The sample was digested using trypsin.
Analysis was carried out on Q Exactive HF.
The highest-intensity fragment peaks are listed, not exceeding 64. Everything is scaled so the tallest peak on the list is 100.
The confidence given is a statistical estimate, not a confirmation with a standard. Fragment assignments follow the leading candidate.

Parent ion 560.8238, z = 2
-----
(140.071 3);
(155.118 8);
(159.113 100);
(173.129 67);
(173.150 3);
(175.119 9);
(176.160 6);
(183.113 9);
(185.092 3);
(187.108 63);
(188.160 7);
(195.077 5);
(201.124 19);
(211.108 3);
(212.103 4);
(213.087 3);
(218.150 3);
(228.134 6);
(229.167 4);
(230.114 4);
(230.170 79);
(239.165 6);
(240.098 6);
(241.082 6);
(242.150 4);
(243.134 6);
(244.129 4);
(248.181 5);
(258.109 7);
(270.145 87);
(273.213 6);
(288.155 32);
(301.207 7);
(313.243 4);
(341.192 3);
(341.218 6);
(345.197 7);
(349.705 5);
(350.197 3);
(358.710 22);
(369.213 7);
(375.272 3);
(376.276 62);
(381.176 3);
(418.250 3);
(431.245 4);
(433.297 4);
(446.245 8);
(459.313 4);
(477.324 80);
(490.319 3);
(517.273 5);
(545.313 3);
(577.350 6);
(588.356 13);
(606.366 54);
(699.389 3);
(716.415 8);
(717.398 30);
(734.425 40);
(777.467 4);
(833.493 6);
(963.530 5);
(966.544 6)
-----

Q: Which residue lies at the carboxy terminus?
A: Lysine (K)

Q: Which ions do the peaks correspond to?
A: 159.113: a2, 173.129: VT-CO internal, 183.113: VT-H2O internal, 187.108: b2, 201.124: VT internal, 228.134: VQ internal, 230.114: QE-CO internal, 230.170: cleaved tag, 240.098: QE-H2O internal, 258.109: QE internal, 270.145: b3-H2O, 288.155: b3, 358.710: y4-H2O(2+), 369.213: b4-H2O, 376.276: y1, 459.313: y2-H2O, 477.324: y2, 588.356: y3-H2O, 606.366: y3, 716.415: y4-H2O, 717.398: y4-NH3, 734.425: y4, 833.493: y5

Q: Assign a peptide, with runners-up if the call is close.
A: SVTVQETK(+229.16) - 99%

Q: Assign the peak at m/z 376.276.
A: You are looking at y1 at m/z 376.276, which corresponds to the last residue (K), charge 1+.

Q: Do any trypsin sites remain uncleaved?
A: It has none.

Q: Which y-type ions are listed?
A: y1, y2, y3, y4 and y5.

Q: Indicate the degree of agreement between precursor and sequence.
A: Using the theoretical m/z of 560.8242, one obtains an error of -0.7 ppm.